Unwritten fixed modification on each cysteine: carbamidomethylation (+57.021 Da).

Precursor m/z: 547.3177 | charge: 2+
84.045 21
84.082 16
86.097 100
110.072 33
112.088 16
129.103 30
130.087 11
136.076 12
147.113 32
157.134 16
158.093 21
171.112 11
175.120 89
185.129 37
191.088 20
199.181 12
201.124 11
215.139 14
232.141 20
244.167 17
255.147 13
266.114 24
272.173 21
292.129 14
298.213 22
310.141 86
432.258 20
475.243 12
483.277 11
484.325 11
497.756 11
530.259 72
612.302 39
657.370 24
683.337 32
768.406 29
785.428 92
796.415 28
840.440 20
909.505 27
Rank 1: LALLAHHYR [99%]
Calculated mass: 1092.6192 Da | Error: +1.5 ppm | Matched intensity: 42% | Bonds covered: 6 of 8 | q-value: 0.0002 | From protein: L-cysteine:1D-myo-inositol 2-amino-2-deoxy-alpha-D-glucopyranoside ligase (mshC, A0ABY3Z9M7) | Protein positions: 312-320 | Measured neutral mass: 1092.621 Da | Stretches of unproven order: L1-A2, H7-Y8
Interpreted peaks:
86.097  imm(L/I)
110.072  imm(H)
112.088  imm(R-17)
136.076  imm(Y)
157.134  a2
158.093  y1-17
175.120  y1
185.129  b2
298.213  b3
475.243  y3
612.302  y4
683.337  y5
796.415  y6
909.505  y7

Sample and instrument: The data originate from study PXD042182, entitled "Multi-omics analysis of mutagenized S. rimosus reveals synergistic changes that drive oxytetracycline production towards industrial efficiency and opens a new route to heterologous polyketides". The biological material was derived from Streptomyces rimosus subsp. rimosus. The sample: material: cells. The proteins underwent trypsin digestion. The experiment used Q Exactive HF as its mass spectrometer. Fragment peaks have been charge-reduced to 1+ wherever their charge could be determined.